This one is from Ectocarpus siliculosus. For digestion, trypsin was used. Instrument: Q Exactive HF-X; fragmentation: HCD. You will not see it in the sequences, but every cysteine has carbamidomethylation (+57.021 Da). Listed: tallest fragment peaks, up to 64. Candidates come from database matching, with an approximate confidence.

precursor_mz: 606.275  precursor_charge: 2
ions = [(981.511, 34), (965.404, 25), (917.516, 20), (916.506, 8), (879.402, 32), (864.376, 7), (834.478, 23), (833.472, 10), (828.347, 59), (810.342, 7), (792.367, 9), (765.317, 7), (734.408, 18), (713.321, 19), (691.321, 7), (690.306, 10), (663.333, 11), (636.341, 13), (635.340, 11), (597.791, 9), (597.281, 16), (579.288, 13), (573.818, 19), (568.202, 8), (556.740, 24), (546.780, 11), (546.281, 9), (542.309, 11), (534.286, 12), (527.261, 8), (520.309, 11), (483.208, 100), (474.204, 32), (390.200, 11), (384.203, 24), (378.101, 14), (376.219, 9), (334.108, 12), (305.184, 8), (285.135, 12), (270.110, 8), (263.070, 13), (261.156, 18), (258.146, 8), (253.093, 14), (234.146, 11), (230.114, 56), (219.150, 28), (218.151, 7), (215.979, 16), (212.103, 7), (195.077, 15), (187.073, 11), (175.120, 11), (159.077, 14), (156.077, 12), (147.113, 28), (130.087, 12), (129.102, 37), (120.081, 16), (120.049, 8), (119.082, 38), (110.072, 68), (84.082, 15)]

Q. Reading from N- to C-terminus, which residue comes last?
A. That is lysine (K).

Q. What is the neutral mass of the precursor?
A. From (m/z − 1.00728) × 2 we get 1210.535 Da.

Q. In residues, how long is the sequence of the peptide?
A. The peptide has 11 residues.

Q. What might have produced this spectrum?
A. VFHN[+0.9840]GEHEGGK (confidence 0.99)

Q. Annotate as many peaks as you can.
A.
y_9++ 483.208
immonium H 110.072
y_8 828.347
y_1-H2O 129.102
y_9-H2O++ 474.204
y_1 147.113
a_2 219.150
y_9 965.404
b_3 384.203
y_10++ 556.740
y_7 713.321
y_3 261.156
immonium F 120.081
immonium K-NH3 84.082
int GE-CO 159.077
int HN[+0.9840] 253.093
int FH 285.135
y_1-NH3 130.087
y_4 390.200
int GE 187.073
y_5 527.261
y_8-H2O 810.342

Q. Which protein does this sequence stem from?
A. Fe2OG dioxygenase domain-containing protein (Esi_0148_0058, D8LFE8), residues 102 to 112.

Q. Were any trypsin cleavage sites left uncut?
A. No missed sites.

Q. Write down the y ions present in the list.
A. y1, y3, y4, y5, y7, y8, y9 and y10.

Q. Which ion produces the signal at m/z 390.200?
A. The peak at m/z 390.200 is assigned to y_4, which represents the last 4 residues (EGGK), charge 1+.